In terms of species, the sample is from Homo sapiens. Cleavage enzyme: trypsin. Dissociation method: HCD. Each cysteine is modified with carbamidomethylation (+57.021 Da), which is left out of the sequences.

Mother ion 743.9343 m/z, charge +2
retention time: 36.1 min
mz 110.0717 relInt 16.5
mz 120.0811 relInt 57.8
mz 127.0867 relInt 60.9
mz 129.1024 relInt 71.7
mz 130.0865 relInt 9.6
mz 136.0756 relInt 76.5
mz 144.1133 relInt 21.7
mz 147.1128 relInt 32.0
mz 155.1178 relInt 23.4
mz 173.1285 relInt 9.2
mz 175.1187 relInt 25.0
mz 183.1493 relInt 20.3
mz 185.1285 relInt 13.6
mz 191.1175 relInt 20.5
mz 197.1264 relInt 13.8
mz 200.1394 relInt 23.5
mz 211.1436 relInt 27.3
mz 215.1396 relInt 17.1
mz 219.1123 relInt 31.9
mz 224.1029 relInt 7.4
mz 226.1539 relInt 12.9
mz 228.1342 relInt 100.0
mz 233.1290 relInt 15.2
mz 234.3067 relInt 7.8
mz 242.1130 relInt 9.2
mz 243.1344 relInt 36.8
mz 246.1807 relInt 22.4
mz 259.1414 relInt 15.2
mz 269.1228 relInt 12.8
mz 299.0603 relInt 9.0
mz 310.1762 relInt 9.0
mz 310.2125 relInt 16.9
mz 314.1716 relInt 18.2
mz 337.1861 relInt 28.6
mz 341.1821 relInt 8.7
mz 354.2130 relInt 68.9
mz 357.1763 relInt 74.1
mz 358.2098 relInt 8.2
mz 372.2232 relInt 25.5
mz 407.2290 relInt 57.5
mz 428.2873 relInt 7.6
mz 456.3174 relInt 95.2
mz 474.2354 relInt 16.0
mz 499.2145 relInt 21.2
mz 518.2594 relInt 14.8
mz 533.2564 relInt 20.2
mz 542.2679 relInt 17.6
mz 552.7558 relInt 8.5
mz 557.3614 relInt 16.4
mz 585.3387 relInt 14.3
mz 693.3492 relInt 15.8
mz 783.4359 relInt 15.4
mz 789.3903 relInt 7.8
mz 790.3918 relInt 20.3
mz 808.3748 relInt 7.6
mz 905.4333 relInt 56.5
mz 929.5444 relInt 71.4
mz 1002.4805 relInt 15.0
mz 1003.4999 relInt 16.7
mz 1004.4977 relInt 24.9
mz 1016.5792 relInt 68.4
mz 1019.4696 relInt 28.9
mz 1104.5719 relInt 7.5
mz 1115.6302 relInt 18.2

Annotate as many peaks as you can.
120.08 F immonium, 129.10 a1, 130.09 y1-17, 147.11 y1, 224.10 int. SPG-18, 242.11 int. SPG, 246.18 y2, 310.21 int. PLV, 341.18 int. VSPG, 354.21 b3-18, 372.22 b3, 456.32 y4, 474.24 int. PGAFT, 557.36 y5, 783.44 b8, 929.54 y9, 1016.58 y10

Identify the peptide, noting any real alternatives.
[+43.0058]-ISKVSPGAFTPLVK
ID confidence: 95%
Alternative assignments: nothing close

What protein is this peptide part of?
Decorin (DCN, P07585), residues 117 to 130.

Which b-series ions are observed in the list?
b3 and b8.